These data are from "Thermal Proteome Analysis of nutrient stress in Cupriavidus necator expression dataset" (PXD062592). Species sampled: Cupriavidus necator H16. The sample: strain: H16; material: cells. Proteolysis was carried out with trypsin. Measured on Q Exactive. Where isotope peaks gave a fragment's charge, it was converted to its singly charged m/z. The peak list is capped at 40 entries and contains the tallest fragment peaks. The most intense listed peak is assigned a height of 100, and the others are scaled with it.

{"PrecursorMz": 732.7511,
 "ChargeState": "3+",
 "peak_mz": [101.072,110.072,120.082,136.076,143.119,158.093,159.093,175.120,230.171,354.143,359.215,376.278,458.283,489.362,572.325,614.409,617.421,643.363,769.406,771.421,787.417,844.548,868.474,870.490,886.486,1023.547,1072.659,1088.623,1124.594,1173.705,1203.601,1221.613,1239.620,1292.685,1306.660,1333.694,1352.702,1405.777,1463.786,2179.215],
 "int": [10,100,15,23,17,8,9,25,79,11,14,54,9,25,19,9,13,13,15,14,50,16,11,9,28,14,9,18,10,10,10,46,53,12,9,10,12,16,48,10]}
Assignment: no peptide assigned